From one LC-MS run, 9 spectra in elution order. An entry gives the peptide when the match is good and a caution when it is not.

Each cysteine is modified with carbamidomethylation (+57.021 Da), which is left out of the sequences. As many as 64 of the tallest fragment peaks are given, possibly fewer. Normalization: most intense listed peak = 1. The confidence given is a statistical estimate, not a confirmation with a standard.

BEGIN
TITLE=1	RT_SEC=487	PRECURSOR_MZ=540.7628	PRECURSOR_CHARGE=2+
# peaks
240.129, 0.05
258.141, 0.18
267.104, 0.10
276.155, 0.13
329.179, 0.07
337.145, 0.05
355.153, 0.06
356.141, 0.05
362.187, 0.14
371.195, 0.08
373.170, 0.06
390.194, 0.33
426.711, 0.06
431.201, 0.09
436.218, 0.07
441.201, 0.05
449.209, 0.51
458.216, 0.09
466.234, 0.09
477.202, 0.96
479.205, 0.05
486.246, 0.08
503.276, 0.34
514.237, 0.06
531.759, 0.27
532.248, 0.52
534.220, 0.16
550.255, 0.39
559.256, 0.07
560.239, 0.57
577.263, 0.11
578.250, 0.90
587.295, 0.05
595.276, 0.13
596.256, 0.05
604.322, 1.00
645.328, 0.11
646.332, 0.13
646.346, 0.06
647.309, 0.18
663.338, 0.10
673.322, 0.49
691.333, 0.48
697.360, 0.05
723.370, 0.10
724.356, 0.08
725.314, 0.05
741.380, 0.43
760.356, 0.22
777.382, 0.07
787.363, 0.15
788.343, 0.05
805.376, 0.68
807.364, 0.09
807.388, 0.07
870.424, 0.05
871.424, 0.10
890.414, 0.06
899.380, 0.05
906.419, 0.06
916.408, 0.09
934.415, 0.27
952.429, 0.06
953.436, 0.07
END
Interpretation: Q(-17.03)VEHTLNEK
Est. probability: 0.75
Annotation: 258.141 -> y2-H2O, 267.104 -> internal EH, 276.155 -> y2, 329.179 -> internal TLN, 362.187 -> y6-H2O^2, 371.195 -> y6^2, 373.170 -> y3-NH3, 390.194 -> y3, 426.711 -> y7-H2O^2, 449.209 -> a4, 458.216 -> internal TLNE, 466.234 -> internal HTLN, 477.202 -> b4, 486.246 -> y4-NH3, 503.276 -> y4, 531.759 -> p-H2O^2, 532.248 -> p-NH3^2, 550.255 -> a5, 560.239 -> b5-H2O, 578.250 -> b5, 587.295 -> y5-NH3, 604.322 -> y5, 663.338 -> a6, 673.322 -> b6-H2O, 691.333 -> b6, 723.370 -> y6-H2O, 724.356 -> y6-NH3, 741.380 -> y6, 777.382 -> a7, 787.363 -> b7-H2O, 788.343 -> b7-NH3, 805.376 -> b7, 870.424 -> y7, 906.419 -> a8, 916.408 -> b8-H2O, 934.415 -> b8

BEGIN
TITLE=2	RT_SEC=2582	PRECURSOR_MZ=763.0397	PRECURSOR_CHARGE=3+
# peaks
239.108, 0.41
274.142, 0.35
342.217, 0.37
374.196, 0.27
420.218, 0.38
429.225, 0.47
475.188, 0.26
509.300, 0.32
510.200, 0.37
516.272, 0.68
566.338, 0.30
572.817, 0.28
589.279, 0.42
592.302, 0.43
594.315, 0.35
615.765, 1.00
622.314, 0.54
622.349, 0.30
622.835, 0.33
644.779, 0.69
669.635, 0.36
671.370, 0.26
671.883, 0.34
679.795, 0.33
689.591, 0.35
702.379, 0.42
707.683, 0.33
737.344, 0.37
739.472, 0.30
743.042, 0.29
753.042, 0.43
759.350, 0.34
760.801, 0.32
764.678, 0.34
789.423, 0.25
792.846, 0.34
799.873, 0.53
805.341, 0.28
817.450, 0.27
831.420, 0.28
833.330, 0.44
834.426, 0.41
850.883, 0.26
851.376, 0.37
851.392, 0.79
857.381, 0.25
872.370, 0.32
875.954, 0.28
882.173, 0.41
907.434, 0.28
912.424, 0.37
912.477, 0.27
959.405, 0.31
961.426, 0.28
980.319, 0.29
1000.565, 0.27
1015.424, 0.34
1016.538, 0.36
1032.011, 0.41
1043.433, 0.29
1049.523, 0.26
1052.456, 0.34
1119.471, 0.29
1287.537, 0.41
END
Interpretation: VSSLSLTQLAGPSSAT(-18.01)CEPGAGSK
Est. probability: 0.25
Other candidates: VSSLSLTQLAGPSS(-18.01)ATCEPGAGSK (0.05); VSSLSLTQLAGPS(-18.01)SATCEPGAGSK (0.05)
Same sequence; the site is what is uncertain.
Annotation for the leading candidate: 274.142 -> b3, 516.272 -> y6, 615.765 -> y13^2, 679.795 -> y15^2, 805.341 -> y8, 850.883 -> y18^2, 907.434 -> y19^2, 912.477 -> b9-NH3, 959.405 -> y10, 1000.565 -> b10, 1287.537 -> y14

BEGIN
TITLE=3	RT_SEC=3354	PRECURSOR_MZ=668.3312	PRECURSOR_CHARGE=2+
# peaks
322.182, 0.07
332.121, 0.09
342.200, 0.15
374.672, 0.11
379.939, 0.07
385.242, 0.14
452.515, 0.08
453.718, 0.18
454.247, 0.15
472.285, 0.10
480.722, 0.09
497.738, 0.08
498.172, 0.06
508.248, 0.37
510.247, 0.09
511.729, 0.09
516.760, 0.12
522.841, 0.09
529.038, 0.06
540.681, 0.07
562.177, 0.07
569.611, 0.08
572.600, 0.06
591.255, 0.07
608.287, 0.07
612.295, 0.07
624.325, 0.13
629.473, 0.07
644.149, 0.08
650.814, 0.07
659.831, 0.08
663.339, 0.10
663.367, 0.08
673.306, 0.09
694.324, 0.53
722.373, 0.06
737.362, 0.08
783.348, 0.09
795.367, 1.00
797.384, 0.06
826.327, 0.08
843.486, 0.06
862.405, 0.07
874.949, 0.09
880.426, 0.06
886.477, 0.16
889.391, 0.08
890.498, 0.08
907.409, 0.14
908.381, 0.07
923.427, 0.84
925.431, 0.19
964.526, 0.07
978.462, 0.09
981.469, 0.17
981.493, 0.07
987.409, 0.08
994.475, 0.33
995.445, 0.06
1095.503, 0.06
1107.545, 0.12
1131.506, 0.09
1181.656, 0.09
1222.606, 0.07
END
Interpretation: LDLAQTWGEFR
Est. probability: 0.99
Peptide ends: one end was not made by the enzyme
Annotation: 322.182 -> y2, 342.200 -> b3, 497.738 -> y8^2, 508.248 -> y4, 624.325 -> b6-H2O, 659.831 -> p-NH3^2, 694.324 -> y5, 795.367 -> y6, 923.427 -> y7, 994.475 -> y8, 1107.545 -> y9

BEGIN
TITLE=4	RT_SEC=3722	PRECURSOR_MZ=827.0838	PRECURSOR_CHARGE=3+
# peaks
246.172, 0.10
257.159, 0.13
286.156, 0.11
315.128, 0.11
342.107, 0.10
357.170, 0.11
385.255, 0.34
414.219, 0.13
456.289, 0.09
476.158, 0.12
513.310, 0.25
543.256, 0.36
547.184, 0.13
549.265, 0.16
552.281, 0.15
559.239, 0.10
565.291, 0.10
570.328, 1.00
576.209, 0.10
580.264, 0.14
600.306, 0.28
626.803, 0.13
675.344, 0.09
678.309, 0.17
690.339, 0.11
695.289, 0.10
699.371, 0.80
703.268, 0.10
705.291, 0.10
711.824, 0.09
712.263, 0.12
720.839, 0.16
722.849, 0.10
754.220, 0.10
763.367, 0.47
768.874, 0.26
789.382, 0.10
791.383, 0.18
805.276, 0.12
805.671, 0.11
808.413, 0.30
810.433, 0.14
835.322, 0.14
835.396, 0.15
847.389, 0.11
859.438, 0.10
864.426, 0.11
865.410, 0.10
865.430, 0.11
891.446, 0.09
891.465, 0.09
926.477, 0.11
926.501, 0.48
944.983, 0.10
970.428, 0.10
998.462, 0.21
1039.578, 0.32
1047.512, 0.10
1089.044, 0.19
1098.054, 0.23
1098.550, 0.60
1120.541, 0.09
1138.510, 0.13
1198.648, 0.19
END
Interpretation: GAGVPAFYTPTGYGTLVQEGGAPIR
Est. probability: 0.99
Peptide ends: one end was not made by the enzyme
Annotation: 257.159 -> y5^2, 315.128 -> internal QEG, 385.255 -> y3, 414.219 -> y8^2, 456.289 -> y4, 513.310 -> y5, 570.328 -> y6, 600.306 -> b7, 699.371 -> y7, 763.367 -> b8, 808.413 -> y16^2, 864.426 -> b9, 865.430 -> b9 13C, 926.501 -> y9, 1039.578 -> y10, 1089.044 -> y21-H2O^2, 1098.054 -> y21^2, 1098.550 -> y21^2 13C

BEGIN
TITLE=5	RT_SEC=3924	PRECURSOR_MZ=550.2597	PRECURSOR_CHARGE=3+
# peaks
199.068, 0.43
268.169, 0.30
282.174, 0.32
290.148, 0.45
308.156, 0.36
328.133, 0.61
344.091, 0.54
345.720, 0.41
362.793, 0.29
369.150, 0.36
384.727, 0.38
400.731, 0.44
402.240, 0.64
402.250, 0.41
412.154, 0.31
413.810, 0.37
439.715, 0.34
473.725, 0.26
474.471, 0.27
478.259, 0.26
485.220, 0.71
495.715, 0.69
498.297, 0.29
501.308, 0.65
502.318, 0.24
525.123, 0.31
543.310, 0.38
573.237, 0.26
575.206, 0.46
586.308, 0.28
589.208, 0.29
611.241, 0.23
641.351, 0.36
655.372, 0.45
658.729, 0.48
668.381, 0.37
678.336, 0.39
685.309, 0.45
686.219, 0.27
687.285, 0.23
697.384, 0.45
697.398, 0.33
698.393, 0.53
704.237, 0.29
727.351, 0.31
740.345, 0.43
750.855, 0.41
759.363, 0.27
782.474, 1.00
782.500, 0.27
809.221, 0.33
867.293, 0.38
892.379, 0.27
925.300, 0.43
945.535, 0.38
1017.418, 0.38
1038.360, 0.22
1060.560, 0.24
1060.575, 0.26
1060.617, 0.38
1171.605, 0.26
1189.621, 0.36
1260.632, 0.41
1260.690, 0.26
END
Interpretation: MPCAEDYLS(-18.01)VVLNR
Est. probability: 0.85
Annotation: 402.250 -> y3, 501.308 -> y4, 586.308 -> y10-H2O^2, 589.208 -> b5, 686.219 -> b6-H2O, 704.237 -> b6, 750.855 -> y13-NH3^2, 759.363 -> y13^2, 782.500 -> y7, 867.293 -> b7, 945.535 -> y8, 1060.575 -> y9, 1171.605 -> y10-H2O, 1189.621 -> y10

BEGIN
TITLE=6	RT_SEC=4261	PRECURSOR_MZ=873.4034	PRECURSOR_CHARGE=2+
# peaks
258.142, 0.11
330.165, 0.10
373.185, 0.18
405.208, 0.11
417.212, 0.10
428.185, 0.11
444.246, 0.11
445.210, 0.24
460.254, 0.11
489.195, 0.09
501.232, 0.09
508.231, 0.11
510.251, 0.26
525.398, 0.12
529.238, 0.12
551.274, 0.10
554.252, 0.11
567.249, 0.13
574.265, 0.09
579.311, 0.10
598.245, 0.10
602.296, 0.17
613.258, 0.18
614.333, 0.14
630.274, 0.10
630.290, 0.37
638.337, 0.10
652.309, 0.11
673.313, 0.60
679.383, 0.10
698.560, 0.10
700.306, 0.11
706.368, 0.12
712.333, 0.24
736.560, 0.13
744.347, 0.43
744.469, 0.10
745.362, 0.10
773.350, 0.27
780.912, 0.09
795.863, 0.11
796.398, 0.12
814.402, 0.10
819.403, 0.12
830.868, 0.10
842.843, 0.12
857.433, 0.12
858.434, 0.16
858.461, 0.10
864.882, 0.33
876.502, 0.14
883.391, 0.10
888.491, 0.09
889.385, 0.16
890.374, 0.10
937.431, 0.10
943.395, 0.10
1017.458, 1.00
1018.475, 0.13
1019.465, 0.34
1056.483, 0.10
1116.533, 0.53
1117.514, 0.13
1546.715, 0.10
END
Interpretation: SLENWVCLAYFESK
Est. probability: 0.99
Peptide ends: one end was not made by the enzyme
Annotation: 330.165 -> b3, 373.185 -> internal VCL, 510.251 -> y4, 529.238 -> internal ENWV, 613.258 -> b5-NH3, 630.290 -> b5, 673.313 -> y5, 700.306 -> y11-NH3^2, 712.333 -> b6-NH3, 744.347 -> y6, 773.350 -> y12^2, 857.433 -> y7, 864.882 -> p-NH3^2, 889.385 -> b7, 1017.458 -> y8, 1056.483 -> b9-NH3, 1116.533 -> y9

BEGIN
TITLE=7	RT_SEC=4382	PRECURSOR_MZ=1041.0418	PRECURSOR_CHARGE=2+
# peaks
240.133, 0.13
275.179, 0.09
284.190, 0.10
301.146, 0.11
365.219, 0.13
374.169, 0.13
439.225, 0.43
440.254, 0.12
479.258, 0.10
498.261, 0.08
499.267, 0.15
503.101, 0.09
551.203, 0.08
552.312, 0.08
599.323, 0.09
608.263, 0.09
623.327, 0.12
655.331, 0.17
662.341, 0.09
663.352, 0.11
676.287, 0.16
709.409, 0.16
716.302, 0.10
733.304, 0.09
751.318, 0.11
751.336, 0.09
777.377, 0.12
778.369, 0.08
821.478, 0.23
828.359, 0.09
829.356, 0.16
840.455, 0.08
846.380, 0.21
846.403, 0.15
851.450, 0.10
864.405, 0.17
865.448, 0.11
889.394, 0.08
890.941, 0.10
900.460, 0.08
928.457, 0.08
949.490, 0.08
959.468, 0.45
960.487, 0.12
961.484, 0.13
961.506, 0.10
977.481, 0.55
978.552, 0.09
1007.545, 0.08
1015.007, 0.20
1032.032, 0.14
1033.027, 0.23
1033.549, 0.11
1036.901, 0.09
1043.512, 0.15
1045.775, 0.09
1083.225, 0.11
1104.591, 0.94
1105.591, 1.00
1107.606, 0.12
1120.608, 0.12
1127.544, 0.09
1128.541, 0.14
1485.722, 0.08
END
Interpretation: IIGSSGFDSIPADLGVIYTR
Est. probability: 0.75
Other candidates: IIGSSGFDSIPADLGVLYTR (0.15)
The I/L forms fit the peaks equally well.
Annotation for the leading candidate: 284.190 -> b3, 439.225 -> y3, 440.254 -> b5-H2O, 552.312 -> y4, 662.341 -> b7, 777.377 -> b8, 821.478 -> y7, 846.403 -> b9-H2O, 864.405 -> b9, 890.941 -> y17-NH3^2, 949.490 -> a10, 959.468 -> b10-H2O, 977.481 -> b10, 1007.545 -> y9, 1032.032 -> p-H2O^2, 1104.591 -> y10, 1105.591 -> y10 13C, 1127.544 -> b12-H2O

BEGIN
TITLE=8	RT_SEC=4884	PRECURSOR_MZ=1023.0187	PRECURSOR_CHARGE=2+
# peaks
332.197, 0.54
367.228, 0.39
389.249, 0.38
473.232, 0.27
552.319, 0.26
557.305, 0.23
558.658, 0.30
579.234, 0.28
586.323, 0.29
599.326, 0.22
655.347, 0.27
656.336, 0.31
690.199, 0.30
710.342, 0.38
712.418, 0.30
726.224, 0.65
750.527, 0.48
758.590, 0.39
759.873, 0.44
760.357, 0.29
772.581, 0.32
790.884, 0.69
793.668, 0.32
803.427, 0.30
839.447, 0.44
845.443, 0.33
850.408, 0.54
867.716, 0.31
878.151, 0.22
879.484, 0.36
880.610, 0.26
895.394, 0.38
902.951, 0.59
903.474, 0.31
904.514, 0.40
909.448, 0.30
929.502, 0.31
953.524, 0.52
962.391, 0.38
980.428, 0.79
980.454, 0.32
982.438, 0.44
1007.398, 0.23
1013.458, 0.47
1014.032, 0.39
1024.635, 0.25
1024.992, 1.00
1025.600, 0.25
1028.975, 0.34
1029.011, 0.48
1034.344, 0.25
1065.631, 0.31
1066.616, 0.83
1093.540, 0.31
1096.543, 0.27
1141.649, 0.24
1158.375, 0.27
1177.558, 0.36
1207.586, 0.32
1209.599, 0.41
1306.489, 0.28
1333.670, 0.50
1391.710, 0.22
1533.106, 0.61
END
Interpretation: not identified

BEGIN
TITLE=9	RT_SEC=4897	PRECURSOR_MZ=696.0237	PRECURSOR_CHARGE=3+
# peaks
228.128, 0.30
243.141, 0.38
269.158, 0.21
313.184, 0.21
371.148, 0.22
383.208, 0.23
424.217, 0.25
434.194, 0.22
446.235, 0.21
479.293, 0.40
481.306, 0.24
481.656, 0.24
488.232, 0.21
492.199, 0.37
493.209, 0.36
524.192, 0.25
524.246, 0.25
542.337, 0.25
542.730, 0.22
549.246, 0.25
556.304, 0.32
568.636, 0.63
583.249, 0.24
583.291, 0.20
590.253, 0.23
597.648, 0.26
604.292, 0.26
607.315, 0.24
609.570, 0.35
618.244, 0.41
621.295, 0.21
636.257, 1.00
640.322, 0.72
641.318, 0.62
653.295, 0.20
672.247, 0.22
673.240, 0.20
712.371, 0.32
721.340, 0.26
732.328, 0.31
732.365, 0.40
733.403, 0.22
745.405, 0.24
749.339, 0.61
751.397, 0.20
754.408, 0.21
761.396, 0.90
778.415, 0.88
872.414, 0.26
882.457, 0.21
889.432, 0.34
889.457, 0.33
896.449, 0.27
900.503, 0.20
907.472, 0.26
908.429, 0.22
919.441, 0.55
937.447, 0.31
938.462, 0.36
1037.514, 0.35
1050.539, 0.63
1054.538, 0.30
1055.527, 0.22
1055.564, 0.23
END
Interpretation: EPAPDSGLLGLFQ(-17.03)GQNPLLH
Est. probability: 0.25
Other candidates: EPAPDSGLLGLFQGQN(-17.03)PLLH (0.10); EPAPDSGLLGLFQGQ(-17.03)NPLLH (0.05)
Same sequence; the site is what is uncertain.
Annotation for the leading candidate: 269.158 -> y2, 479.293 -> y4, 492.199 -> b5-H2O, 636.257 -> b7-H2O, 745.405 -> y14^2, 749.339 -> b8-H2O, 761.396 -> y7-NH3, 778.415 -> y7, 872.414 -> y8-NH3, 889.457 -> y8, 919.441 -> b10-H2O, 937.447 -> b10, 1050.539 -> b11

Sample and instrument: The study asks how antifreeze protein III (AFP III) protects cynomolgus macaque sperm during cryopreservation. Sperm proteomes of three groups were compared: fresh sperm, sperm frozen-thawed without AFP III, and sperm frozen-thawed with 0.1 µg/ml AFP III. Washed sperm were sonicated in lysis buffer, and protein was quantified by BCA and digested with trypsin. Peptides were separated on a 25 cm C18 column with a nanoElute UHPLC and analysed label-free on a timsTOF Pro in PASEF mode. Recorded for this sample: organism: Macaca fascicularis; material: sperm. Proteins were subjected to digestion with trypsin. Acquisition instrument: timsTOF Pro.